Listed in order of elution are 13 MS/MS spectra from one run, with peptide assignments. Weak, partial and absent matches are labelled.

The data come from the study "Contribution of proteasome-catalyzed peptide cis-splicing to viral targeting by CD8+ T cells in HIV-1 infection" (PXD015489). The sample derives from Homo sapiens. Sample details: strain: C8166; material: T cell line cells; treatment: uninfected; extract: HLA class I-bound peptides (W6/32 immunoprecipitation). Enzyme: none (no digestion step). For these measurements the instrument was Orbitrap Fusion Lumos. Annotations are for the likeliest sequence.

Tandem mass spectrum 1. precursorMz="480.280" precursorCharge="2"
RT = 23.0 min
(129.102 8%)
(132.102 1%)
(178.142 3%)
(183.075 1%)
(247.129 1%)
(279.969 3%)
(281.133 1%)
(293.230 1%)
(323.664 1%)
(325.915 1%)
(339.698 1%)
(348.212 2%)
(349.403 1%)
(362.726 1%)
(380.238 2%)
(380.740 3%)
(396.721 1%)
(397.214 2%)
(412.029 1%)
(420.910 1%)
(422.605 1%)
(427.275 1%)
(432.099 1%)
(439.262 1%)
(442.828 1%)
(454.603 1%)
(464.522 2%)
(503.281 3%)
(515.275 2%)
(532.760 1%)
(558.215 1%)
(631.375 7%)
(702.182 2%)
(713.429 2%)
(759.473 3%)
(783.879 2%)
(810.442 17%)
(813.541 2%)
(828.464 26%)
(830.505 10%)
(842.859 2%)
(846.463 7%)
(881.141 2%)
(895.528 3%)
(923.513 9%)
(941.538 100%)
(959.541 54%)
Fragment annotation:
y1 +L	132.102
y2 +D	247.129
y4 +KQ	503.281
y5 +K	631.375
y6 +K	759.473
y6(2+)	380.238
y7 +A	830.505
b6	713.429
b7 +D	828.464
b2-H2O	183.075
b4-H2O	439.262
b6-H2O(2+)	348.212
b7-H2O	810.442
Putative peptide: EAKKKQDL 98%

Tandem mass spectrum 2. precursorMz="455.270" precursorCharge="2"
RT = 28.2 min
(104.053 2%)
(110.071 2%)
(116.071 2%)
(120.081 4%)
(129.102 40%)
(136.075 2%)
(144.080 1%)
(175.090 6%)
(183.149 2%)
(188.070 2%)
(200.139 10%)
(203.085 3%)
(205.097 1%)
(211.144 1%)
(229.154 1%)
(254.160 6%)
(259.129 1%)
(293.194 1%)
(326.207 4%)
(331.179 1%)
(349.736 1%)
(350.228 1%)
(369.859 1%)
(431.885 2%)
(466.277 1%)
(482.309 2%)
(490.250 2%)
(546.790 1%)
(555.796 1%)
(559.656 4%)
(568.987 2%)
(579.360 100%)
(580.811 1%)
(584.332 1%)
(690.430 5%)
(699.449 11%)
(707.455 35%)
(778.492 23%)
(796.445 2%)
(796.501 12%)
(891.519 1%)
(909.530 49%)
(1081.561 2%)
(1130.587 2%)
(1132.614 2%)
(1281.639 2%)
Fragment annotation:
y2 +PL	229.154
y3 +P	326.207
y4 +R	482.309
y5 +P	579.360
y6 +K	707.455
y7 +A	778.492
b2 +MA	203.085
b3 +K	331.179
b5 +PR	584.332
y2-H2O	211.144
y6-NH3	690.430
a2	175.090
precursor	909.530
int. AK	200.139
int. PR	254.160
M immonium	104.053
Putative peptide: MAKPRPPL 98%

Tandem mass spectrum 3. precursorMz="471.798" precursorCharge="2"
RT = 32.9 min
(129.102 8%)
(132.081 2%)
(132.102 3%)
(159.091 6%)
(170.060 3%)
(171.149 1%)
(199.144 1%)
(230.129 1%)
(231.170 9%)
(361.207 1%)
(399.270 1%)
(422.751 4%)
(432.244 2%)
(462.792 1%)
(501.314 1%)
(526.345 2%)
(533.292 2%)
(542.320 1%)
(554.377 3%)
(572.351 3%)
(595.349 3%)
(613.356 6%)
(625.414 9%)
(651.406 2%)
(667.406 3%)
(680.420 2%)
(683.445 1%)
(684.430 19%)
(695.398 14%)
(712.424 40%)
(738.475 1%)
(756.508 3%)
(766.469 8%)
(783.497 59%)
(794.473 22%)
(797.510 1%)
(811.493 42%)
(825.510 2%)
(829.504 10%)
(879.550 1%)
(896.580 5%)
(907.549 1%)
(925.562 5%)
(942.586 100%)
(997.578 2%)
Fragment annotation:
y1 +L	132.102
y2 +V	231.170
y7	756.508
b4	542.320
b5 +A	613.356
b6 +V	712.424
b7 +V	811.493
b5-H2O	595.349
b6-NH3	695.398
b7-NH3	794.473
a2	230.129
a6	684.430
a7	783.497
precursor-H2O(2+)	462.792
precursor	942.586
W immonium	159.091
Putative peptide: WARKAVVL 90%

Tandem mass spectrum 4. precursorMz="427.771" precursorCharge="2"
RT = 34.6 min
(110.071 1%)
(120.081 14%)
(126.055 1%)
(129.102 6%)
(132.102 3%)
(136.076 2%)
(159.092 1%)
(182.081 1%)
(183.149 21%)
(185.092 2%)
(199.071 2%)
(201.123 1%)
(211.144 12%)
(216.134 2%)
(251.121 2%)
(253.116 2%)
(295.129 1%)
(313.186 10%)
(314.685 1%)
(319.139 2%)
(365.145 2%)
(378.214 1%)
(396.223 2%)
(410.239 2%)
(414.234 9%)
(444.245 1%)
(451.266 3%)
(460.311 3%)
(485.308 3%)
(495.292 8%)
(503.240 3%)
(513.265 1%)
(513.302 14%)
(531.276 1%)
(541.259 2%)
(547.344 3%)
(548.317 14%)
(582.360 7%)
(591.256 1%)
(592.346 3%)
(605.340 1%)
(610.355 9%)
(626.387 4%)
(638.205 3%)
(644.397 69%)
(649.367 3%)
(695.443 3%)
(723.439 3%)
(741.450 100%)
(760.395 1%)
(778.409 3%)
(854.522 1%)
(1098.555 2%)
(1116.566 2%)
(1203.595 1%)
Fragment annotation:
y1 +L	132.102
y4 +KTV	460.311
y5 +S	547.344
y6 +P	644.397
y7 +P	741.450
b2 +LP	211.144
b7	723.439
y6-H2O	626.387
a2	183.149
a7	695.443
int. PS	185.092
int. TV	201.123
int. SK	216.134
int. PSK	313.186
int. PPSK	410.239
int. PSKT	414.234
int. PSKTV	513.302
int. PPSKTV	610.355
Putative peptide: LPPSKTVL 85% / PIPKSSLI 10%

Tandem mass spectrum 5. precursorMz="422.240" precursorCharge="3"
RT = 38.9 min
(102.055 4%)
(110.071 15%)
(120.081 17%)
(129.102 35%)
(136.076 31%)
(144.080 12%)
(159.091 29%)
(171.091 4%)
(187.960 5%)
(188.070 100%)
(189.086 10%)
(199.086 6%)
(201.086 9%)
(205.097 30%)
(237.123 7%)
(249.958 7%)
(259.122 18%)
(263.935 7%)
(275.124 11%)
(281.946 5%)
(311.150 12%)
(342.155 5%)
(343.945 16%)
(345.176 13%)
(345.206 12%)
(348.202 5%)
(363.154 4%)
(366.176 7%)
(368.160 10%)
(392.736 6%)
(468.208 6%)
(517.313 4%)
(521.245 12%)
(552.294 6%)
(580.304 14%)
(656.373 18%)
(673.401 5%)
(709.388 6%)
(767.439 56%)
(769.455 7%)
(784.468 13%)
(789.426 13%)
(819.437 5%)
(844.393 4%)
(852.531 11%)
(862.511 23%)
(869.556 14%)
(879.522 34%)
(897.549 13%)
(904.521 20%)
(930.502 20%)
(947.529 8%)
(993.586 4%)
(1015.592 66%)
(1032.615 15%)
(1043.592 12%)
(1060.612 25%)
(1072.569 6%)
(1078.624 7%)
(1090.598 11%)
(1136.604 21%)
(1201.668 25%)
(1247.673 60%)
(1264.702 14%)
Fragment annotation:
y1 +W	205.097
y2 +Y	368.160
y8	1136.604
b5	656.373
b6 +K	784.468
b6(2+)	392.736
b7 +I	897.549
b8 +Y	1060.612
b6-NH3	767.439
b8-NH3	1043.592
a7	869.556
a8	1032.615
precursor	1264.702
E immonium	102.055
Y immonium	136.076
W immonium	159.091
Putative peptide: KERELKIYW 95%

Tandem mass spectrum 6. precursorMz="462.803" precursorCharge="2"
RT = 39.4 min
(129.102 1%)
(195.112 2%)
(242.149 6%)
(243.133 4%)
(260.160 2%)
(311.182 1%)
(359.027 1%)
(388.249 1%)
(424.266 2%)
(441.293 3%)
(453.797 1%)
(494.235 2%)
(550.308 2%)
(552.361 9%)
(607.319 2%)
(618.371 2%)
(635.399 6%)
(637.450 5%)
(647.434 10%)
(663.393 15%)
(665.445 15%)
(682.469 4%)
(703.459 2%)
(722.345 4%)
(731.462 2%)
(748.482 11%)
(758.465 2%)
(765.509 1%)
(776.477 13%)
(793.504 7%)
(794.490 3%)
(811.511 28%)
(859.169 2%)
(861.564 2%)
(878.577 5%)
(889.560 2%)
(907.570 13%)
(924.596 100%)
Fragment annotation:
y2 +QL	260.160
b3 +PGR	311.182
b4 +L	424.266
b5 +K	552.361
b6 +L	665.445
b7 +Q	793.504
y2-H2O	242.149
y2-NH3	243.133
b6-H2O	647.434
b7-NH3	776.477
b7-H2O(2+)	388.249
a6	637.450
a7	765.509
precursor-H2O(2+)	453.797
precursor	924.596
Putative peptide: PGRLKLQL 90%

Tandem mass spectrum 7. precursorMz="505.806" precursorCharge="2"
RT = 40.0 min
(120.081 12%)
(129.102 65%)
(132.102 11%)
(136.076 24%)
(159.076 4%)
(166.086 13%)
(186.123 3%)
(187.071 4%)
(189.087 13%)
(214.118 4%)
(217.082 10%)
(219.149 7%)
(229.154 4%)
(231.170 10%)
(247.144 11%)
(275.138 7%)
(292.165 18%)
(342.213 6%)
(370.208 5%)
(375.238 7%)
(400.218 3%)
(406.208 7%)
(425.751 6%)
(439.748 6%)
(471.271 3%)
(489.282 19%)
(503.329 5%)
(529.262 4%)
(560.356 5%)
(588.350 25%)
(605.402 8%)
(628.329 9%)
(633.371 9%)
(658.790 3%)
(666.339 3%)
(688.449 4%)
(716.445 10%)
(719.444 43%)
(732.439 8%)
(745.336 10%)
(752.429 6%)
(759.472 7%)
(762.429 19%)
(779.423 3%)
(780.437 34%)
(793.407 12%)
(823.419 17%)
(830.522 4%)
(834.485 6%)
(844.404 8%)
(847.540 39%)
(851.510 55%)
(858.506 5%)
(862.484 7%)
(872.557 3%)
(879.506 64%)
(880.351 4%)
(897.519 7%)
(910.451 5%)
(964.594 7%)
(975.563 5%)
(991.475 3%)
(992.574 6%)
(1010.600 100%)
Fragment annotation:
y1 +L	132.102
y2 +V	231.170
y5 +VKF	605.402
y6 +N	719.444
y7 +K	847.540
b2 +YK	292.165
b3 +N	406.208
b5 +VK	633.371
b6 +F	780.437
b7 +V	879.506
b2-NH3	275.138
b6-H2O	762.429
b7-NH3	862.484
a7	851.510
precursor	1010.600
int. KNV	342.213
int. VKF	375.238
int. NVKF	489.282
F immonium	120.081
Y immonium	136.076
Putative peptide: YKNVKFVL 95%

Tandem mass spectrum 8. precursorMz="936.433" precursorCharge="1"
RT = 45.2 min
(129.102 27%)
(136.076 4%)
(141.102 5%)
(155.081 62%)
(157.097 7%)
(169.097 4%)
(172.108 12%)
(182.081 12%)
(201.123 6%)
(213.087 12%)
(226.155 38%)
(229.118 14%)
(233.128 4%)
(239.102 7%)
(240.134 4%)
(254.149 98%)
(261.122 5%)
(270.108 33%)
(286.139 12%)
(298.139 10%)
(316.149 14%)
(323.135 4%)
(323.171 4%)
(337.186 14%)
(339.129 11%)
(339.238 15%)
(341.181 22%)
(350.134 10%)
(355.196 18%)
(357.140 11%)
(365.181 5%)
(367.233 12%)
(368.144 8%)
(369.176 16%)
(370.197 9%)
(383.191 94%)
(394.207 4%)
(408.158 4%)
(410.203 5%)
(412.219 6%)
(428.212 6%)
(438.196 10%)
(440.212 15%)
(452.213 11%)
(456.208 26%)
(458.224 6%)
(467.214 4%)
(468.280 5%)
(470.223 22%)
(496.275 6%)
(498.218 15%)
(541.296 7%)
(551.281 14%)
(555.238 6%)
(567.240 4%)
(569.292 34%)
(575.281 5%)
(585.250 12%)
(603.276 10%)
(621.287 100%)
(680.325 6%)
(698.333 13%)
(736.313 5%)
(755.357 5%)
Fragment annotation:
y1 +Y	182.081
y2 +G	239.102
y3 +E	368.144
b3 +DKP	341.181
b5 +LD	569.292
b6 +E	698.333
b7 +G	755.357
y3-H2O	350.134
b5-H2O	551.281
b6-H2O	680.325
a5	541.296
Y immonium	136.076
Putative peptide: DKPLDEGY 90%

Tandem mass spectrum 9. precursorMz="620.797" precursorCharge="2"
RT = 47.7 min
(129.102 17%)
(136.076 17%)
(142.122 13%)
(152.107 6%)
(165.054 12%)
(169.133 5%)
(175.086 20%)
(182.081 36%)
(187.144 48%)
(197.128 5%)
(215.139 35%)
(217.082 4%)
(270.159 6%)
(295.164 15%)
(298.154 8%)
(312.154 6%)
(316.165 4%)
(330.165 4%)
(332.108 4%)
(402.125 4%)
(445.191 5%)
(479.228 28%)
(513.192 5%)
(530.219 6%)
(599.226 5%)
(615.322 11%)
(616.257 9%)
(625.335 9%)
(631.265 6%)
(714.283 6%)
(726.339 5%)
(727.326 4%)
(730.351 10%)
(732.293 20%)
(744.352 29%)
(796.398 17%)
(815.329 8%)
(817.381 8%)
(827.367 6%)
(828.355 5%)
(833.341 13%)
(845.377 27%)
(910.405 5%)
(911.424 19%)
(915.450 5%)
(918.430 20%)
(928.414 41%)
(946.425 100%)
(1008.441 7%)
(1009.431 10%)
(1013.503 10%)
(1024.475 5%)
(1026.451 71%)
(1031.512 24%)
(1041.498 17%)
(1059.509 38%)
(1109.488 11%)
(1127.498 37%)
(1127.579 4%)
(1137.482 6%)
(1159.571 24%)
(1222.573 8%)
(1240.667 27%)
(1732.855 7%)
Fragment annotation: -
Putative peptide: none found

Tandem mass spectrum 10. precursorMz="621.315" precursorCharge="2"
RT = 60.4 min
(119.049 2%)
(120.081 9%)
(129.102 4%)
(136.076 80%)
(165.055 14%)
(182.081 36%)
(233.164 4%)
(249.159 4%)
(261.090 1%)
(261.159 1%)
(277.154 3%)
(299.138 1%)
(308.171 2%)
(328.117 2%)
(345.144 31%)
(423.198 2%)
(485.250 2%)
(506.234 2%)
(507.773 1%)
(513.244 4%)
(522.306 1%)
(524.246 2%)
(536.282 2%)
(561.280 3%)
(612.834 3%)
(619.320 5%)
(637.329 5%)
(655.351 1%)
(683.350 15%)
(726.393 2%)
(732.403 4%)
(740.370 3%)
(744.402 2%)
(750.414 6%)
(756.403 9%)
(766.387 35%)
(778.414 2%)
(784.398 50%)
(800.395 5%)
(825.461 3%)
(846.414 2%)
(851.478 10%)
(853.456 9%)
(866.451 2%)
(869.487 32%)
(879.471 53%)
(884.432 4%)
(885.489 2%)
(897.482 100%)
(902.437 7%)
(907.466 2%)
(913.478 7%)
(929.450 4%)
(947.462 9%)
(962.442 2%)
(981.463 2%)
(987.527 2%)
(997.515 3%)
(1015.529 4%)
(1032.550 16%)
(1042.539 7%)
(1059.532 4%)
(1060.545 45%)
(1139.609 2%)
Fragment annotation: -
Putative peptide: no confident match

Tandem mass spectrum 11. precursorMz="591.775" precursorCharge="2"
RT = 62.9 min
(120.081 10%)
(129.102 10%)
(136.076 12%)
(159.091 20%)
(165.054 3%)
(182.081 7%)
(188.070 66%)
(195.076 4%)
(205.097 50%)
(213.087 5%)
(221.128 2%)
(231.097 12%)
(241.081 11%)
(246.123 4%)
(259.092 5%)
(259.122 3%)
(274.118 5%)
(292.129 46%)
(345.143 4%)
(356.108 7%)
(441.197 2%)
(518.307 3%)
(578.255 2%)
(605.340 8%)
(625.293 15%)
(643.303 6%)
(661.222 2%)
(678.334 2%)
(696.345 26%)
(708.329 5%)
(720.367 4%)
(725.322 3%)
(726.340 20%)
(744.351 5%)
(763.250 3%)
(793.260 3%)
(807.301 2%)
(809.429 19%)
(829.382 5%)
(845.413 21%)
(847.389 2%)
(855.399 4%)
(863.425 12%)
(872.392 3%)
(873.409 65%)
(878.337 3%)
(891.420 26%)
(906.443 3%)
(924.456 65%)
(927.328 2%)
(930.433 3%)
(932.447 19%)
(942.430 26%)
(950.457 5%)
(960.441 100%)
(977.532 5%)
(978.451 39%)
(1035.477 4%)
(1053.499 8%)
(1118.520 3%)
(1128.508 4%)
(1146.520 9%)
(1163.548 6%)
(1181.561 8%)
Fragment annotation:
y5	696.345
y6 +L	809.429
y7 +D	924.456
y8 +E	1053.499
b2 +EE	259.092
b5 +DLR	643.303
y7-H2O	906.443
b2-H2O	241.081
b3-H2O	356.108
b5-H2O	625.293
a2	231.097
F immonium	120.081
Putative peptide: EEDLRNLM[Oxidation]F 90%

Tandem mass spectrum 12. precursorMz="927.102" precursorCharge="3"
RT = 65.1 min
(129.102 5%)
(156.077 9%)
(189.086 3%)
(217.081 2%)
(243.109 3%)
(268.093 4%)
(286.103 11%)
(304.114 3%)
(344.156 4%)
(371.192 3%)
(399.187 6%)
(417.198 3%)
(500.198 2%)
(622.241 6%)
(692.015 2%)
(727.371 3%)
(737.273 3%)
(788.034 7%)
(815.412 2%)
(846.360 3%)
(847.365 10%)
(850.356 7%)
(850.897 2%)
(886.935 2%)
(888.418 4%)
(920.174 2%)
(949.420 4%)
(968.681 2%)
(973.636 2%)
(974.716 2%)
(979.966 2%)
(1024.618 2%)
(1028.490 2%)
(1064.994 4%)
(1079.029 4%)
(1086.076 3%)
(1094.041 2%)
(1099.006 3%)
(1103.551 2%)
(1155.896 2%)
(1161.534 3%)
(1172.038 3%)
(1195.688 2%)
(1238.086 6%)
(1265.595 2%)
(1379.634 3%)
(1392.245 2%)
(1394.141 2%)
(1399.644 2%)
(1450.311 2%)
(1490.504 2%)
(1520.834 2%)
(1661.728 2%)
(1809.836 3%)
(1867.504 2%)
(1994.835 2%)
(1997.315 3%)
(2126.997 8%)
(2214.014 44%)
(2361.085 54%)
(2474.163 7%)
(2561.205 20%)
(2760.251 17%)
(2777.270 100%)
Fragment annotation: -
Putative peptide: unassigned

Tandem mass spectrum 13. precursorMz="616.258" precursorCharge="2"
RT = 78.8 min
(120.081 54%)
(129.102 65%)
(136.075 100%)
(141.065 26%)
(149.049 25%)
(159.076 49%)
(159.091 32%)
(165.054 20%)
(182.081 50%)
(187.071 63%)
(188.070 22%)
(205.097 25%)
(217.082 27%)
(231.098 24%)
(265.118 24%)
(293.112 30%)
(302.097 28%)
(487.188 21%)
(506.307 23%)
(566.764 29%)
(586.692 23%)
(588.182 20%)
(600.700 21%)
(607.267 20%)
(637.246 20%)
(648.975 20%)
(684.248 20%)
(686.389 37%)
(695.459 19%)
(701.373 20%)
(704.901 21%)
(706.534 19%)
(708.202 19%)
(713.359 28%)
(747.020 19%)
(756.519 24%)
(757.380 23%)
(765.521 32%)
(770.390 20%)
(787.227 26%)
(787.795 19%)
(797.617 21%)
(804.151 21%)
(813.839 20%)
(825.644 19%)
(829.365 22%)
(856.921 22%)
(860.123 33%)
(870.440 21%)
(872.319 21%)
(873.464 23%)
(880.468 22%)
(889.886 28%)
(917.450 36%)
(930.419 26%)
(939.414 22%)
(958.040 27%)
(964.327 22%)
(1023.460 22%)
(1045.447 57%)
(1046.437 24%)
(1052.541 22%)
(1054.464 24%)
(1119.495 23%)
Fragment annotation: -
Putative peptide: no confident match